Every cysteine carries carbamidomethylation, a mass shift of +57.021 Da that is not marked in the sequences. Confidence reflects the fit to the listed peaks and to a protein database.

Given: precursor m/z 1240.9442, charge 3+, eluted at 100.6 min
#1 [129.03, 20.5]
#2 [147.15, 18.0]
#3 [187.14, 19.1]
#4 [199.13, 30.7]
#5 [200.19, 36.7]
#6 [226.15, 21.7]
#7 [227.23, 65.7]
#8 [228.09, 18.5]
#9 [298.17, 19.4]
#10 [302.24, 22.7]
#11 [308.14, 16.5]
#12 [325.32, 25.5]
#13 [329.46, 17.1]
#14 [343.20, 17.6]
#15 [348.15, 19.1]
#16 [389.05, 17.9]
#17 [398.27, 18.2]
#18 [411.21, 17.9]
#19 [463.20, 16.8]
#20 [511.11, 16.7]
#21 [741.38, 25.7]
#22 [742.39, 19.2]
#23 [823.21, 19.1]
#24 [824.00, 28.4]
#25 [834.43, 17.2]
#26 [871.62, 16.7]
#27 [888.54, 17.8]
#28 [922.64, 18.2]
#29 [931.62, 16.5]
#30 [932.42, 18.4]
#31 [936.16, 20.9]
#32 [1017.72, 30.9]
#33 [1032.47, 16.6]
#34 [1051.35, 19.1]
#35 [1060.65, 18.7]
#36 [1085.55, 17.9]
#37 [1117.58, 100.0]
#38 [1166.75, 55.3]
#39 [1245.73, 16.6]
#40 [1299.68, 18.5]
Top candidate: LGHDTSLAHGPFPEADPQYLVEDTIEFPVQVNGK [90%]
PTMs: none
Error: +0.0 ppm
Intensity explained: 25%
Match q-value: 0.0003
Source protein: Leucine--tRNA ligase (leuS, A0R7H5)
Location: 870-903
Protein's organism: Mycolicibacterium smegmatis
Measured neutral mass: 3719.811 Da
Fragment annotation:
129.03 → y1-H2O
147.15 → y1
187.14 → y2-NH3
308.14 → b3
398.27 → b8++
741.38 → y7
823.21 → b16++
888.54 → y8
932.42 → b9
936.16 → b18++
1017.72 → b19++ or y9
1245.73 → b23++

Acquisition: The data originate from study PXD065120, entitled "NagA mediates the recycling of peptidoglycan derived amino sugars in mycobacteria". organism=Mycolicibacterium smegmatis. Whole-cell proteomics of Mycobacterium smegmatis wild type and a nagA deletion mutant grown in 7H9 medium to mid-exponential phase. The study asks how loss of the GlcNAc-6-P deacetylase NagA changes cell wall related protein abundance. Conditions of this sample: material: whole cells; medium: Middlebrook 7H9; time: mid-exponential phase (OD600 0.8); genotype: nagA deletion mutant. Digestion of the proteins employed trypsin. Data acquired on Orbitrap Fusion. Low-resolution MS/MS; allow 0.5 m/z on fragment masses.